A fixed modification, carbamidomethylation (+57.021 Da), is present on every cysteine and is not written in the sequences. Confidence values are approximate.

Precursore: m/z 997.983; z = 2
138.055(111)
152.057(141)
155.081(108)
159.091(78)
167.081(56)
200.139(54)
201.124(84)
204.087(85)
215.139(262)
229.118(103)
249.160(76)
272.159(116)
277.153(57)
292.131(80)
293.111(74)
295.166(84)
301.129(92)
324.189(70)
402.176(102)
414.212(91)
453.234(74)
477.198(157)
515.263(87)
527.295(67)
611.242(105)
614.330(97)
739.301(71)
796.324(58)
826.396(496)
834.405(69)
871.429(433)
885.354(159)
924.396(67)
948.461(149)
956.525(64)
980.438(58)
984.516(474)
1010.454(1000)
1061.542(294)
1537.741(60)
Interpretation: THYIVGYNLPSYEYLY
Estimated probability: 99%
Modifications: none | Elemental formula: C97H131N19O27 | Calculated mass: 1993.9462 Da | Intensity explained: 17% | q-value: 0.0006 | Organism: Mus musculus | Neutral mass: 1993.951 Da | Cleavage: one end was not made by the enzyme | Residues whose order the peaks leave open: T1-Y3, G6-Y7, P10-E13, L15-Y16
Ion assignments:
- 277.153: y2-H2O
- 295.166: y2
- 402.176: b3
- 515.263: b4
- 614.330: b5
- 834.405: b7
- 948.461: b8
- 1061.542: b9
- 1537.741: b13

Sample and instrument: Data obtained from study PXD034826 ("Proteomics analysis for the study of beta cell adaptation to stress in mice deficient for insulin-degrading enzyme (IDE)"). Source organism: Mus musculus. The digestion used trypsin. Measured on timsTOF. The peak lists were processed by MaxQuant, which moves fragments of known charge to their 1+ m/z.